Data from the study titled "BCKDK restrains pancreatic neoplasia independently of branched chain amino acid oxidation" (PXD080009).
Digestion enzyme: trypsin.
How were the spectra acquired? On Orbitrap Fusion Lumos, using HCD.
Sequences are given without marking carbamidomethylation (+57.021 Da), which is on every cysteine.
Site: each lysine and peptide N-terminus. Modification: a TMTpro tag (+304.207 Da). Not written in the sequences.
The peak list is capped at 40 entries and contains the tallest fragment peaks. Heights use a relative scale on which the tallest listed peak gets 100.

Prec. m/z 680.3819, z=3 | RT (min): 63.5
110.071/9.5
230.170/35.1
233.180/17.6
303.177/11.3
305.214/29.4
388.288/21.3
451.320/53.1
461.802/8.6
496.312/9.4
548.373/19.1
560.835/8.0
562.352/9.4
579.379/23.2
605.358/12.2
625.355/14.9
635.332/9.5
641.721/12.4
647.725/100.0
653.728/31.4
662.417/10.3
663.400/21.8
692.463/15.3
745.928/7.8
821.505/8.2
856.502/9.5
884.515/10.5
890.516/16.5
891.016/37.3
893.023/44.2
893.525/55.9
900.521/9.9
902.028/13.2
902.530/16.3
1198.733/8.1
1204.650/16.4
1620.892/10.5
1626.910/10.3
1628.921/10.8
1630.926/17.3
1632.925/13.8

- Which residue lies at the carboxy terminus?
  It is lysine (K).

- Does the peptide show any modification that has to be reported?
  Yes, the peptide carries phosphorylation on S4.

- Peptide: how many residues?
  The peptide is 9 residues long.

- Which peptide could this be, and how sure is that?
  1) KGQS(+79.97)EEIQK (confident)

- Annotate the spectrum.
    305.214 intact tag
  451.320 y1
  461.802 b3^2
  496.312 b4-H3PO4^2
  560.835 b5-H3PO4^2
  562.352 y2-NH3
  579.379 y2
  625.355 b6-H3PO4^2
  647.725 precursor-H3PO4^3
  692.463 y3
  745.928 b8-H3PO4^2
  821.505 y4
  1204.650 y8-H3PO4